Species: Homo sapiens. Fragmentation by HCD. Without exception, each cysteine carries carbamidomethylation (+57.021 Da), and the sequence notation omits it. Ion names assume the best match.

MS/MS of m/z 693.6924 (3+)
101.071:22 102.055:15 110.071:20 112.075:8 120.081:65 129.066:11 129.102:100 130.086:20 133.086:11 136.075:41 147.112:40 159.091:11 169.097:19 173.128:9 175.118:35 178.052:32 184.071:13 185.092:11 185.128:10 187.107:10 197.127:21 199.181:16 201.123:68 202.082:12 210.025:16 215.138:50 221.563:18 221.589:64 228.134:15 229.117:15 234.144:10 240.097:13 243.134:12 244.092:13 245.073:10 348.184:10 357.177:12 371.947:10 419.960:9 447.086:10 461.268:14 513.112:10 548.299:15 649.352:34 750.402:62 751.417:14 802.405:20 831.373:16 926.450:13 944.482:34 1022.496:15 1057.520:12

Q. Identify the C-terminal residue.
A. Lysine (K).

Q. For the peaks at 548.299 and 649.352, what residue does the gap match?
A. Taking the difference yields 101.053, in agreement with threonine (T), residue mass 101.048.

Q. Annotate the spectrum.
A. y_1 +K (147.112) | y_2 +S (234.144) | y_3 +N (348.184) | y_4 +L (461.268) | y_5 +S (548.299) | y_6 +T (649.352) | y_7 +T (750.402) | y_10 +NSA (1022.496) | b_2 +EL (243.134) | b_7 (831.373) | b_8 +L (944.482) | y_1-H2O (129.102) | y_1-NH3 (130.086) | b_8-H2O (926.450) | a_1 (102.055) | a_2 (215.138)

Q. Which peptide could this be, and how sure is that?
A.
  ELSDRETLLNSATTSLNSK (confidence 0.99)

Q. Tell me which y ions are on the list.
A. y1, y2, y3, y4, y5, y6, y7 and y10.

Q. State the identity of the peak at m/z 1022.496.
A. Assignment for m/z 1022.496: y_10, i.e. the last 10 residues (NSATTSLNSK), charge 1+.

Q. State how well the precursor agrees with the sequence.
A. Theoretical m/z 693.6903; mass error +3.0 ppm.